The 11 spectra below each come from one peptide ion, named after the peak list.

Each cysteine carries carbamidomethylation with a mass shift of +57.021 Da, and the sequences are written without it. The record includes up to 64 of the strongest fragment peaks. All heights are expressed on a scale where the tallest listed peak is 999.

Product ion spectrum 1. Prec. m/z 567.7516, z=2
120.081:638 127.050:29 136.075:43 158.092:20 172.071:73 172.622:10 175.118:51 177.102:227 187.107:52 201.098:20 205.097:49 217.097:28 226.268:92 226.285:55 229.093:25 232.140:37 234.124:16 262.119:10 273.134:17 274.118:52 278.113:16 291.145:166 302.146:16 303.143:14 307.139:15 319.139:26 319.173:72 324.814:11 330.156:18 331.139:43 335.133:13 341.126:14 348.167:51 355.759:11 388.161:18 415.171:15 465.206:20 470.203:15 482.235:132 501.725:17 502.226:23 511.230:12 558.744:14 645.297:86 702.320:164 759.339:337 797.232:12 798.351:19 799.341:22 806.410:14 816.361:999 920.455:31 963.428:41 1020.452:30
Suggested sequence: GGGFGGGYYSGR
Confidence in the match: confident
Modified residues: none
Bond coverage: 10 of 11
Source protein: Iron-sulfur cluster biosynthesis family (CHLRE_07g338350v5, A0A2K3DKE5)
Peak labels: F immonium = 120.08; Y immonium = 136.08; y1-NH3 = 158.09; b3 = 172.07; y1 = 175.12; internal GF-CO = 177.10; internal GF = 205.10; y2 = 232.14; internal GGF = 262.12; internal GGY = 278.11; a4 = 291.15; y3-NH3 = 302.15; b4 = 319.14; y3 = 319.17; internal GGGY = 335.13; b6-H2O = 415.17; y4-NH3 = 465.21; y4 = 482.24; y10-H2O++ = 501.73; p-H2O++ = 558.74; y5 = 645.30; y6 = 702.32; y7 = 759.34; y8-H2O = 798.35; y8-NH3 = 799.34; y8 = 816.36; y9 = 963.43; y10 = 1020.45

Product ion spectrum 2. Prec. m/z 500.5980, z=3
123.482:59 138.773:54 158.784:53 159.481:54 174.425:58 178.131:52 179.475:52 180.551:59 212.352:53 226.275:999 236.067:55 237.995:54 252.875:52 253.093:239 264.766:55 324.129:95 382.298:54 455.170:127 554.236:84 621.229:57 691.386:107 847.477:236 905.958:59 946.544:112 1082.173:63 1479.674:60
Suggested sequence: DHAMVVGVYRPAGK
Confidence in the match: fairly confident
Modified residues: none
Bond coverage: 6 of 13
Source protein: rRNA 2'-O-methyltransferase fibrillarin (CHLRE_02g077300v5, A8IA86)
Peak labels: b2 = 253.09; b3 = 324.13; b4 = 455.17; b5 = 554.24; y6 = 691.39; y8 = 847.48; y9 = 946.54

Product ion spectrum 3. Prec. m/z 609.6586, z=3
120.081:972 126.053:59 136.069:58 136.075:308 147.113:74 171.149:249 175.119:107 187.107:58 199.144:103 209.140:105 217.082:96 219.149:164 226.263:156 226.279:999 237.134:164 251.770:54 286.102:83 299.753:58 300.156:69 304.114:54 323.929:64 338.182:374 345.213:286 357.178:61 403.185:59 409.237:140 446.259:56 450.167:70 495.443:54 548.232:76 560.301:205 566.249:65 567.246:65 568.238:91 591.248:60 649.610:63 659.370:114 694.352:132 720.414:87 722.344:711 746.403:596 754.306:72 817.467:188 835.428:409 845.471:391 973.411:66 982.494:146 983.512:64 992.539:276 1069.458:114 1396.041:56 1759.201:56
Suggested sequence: HVGEADIIFVSVNTPTK
Confidence in the match: confident
Modified residues: none
Bond coverage: 10 of 16
Source protein: UDP-glucose 6-dehydrogenase (CHLRE_06g278185v5, A8J914)
Peak labels: F immonium = 120.08; y1 = 147.11; internal VS = 187.11; a2 = 209.14; b2 = 237.13; internal ADI = 300.16; y3 = 345.21; internal VGEA = 357.18; y4 = 446.26; y5 = 560.30; b6-H2O = 591.25; y6 = 659.37; a7 = 694.35; b7 = 722.34; y7 = 746.40; b8 = 835.43; y8 = 845.47; b9 = 982.49; y9 = 992.54

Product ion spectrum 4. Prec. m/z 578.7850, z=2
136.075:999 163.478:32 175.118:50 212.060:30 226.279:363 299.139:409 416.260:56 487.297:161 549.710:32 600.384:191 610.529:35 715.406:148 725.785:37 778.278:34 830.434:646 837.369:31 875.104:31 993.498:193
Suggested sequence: YYDDIAQLR
Confidence in the match: confident
Modified residues: none
Bond coverage: 7 of 8
Source protein: Acyl-coenzyme A oxidase (CHLRE_05g232002v5, A0A2K3DRX6)
Peak labels: Y immonium = 136.08; y1 = 175.12; a2 = 299.14; y3 = 416.26; y4 = 487.30; y5 = 600.38; y6 = 715.41; y7 = 830.43; y8 = 993.50

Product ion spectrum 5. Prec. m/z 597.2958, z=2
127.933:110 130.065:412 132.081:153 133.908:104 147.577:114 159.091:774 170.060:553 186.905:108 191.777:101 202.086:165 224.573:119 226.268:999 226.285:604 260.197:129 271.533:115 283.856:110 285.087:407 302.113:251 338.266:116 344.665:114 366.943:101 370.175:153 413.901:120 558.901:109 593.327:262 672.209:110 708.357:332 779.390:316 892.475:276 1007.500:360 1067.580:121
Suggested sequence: WDLADADFLK
Confidence in the match: confident
Modified residues: none
Bond coverage: 6 of 9
Source protein: 1,4-alpha-glucan branching enzyme (CHLRE_10g444700v5, A0A2K3DAR1)
Peak labels: W immonium = 159.09; y2 = 260.20; b2 = 302.11; y5 = 593.33; y6 = 708.36; y7 = 779.39; y8 = 892.48; y9 = 1007.50

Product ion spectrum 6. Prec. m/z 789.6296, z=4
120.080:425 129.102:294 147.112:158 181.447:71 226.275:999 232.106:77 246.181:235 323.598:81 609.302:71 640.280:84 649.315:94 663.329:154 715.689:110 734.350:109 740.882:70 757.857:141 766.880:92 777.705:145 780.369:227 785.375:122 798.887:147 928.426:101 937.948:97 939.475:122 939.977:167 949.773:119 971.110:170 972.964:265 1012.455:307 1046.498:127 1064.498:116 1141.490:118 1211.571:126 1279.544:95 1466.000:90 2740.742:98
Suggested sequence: KPM(+15.99)SQIFSEFAGKEPIAHEGEYTGSGDVK
Confidence in the match: fairly confident
Modified residues: oxidation on M3
Bond coverage: 10 of 28
Source protein: 2-oxoglutarate dehydrogenase, mitochondrial (CHLRE_12g537200v5, A0A2K3D581)
Peak labels: F immonium = 120.08; y1-H2O = 129.10; y1 = 147.11; y2 = 246.18; y7 = 663.33; b20+++ = 734.35; y15++ = 780.37; p-NH3++++ = 785.38; b14++ = 798.89; b17++ = 939.48; b17++ 13C = 939.98; y19++ = 972.96; y10 = 1012.46; y20++ = 1046.50; b9 = 1064.50; y11 = 1141.49; b10 = 1211.57

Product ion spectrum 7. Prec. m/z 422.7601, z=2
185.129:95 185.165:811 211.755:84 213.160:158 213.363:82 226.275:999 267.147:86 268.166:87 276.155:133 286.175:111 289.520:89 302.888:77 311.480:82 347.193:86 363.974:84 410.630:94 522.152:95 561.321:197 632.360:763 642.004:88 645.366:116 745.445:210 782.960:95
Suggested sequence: VIATLAEK
Confidence in the match: confident
Modified residues: none
Bond coverage: 5 of 7
Source protein: Clathrin heavy chain (CHLRE_02g101400v5, A0A2K3E2B8)
Peak labels: internal IA = 185.13; a2 = 185.17; b2 = 213.16; internal IAT-H2O = 268.17; y2 = 276.16; internal IAT = 286.18; y3 = 347.19; y5 = 561.32; y6 = 632.36; y7 = 745.45

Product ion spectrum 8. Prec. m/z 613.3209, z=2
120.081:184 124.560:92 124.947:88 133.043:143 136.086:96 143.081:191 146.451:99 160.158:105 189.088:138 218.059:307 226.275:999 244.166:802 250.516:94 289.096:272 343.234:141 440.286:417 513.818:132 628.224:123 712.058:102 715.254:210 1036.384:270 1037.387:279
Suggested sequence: CGAGVNNIPVPK
Confidence in the match: fairly confident
Modified residues: only the fixed ones
Bond coverage: 5 of 11
Peak labels: a1 = 133.04; b2 = 218.06; y2 = 244.17; b3 = 289.10; y3 = 343.23; y4 = 440.29

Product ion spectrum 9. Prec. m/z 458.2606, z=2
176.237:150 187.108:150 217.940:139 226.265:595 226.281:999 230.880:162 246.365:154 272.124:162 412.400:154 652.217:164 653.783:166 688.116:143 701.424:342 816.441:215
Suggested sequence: VDGIEAALK
Confidence in the match: fairly confident
Modified residues: none
Bond coverage: 3 of 8
Source protein: protein-serine/threonine phosphatase (CHLRE_02g141250v5, A0A2K3E435)
Peak labels: a2 = 187.11; b3 = 272.12; y7 = 701.42; y8 = 816.44

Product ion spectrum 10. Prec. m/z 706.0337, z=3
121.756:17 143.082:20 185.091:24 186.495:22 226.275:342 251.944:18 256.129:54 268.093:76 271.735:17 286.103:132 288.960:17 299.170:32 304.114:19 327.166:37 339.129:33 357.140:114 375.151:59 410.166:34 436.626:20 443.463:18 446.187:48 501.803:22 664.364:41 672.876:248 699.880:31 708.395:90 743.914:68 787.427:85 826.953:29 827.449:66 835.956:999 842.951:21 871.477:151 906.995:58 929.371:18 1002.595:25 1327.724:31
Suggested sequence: DSTAAPSAAPSSAPHVAGRPLR
Confidence in the match: fairly confident
Modified residues: none
Bond coverage: 8 of 21
Source protein: Uncharacterized protein (CHLRE_11g468050v5, A0A2K3D836)
Peak labels: internal AA = 143.08; internal PS = 185.09; internal APS = 256.13; b3-H2O = 286.10; b3 = 304.11; internal AAPS = 327.17; b4-H2O = 357.14; b4 = 375.15; b5 = 446.19; y9++ = 501.80; y13-NH3++ = 664.36; y13++ = 672.88; y14-NH3++ = 699.88; y14++ = 708.40; y15++ = 743.91; y16++ = 787.43; y17-H2O++ = 826.95; y17-NH3++ = 827.45; y17++ = 835.96; y18++ = 871.48; y19++ = 907.00; y9 = 1002.60; y13-NH3 = 1327.72

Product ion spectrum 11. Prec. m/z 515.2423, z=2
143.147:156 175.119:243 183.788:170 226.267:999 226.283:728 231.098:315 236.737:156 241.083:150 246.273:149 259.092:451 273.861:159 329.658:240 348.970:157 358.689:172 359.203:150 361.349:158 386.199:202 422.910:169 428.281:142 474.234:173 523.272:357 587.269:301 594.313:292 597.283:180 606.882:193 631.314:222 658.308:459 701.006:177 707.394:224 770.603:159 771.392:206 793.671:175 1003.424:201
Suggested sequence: EELAGM(+15.99)AHR
Confidence in the match: confident
Modified residues: oxidation on M6
Bond coverage: 4 of 8
Source protein: Aspartate aminotransferase (CHLRE_09g387726v5, A8J129)
Peak labels: y1 = 175.12; a2 = 231.10; b2-H2O = 241.08; b2 = 259.09; y6++ = 329.66; y7++ = 386.20; y5-CH4SO = 523.27; y5 = 587.27; y6-CH4SO = 594.31; y6 = 658.31; y7-CH4SO = 707.39; y7 = 771.39

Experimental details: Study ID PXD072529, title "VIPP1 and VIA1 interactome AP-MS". Species listed for the study: Synechocystis sp. PCC 6803 and Chlamydomonas reinhardtii. Experimental condition: extract: co-immunoprecipitation eluate, in-gel trypsin digest. Protein digestion was performed with trypsin. Which fragmentation method? HCD.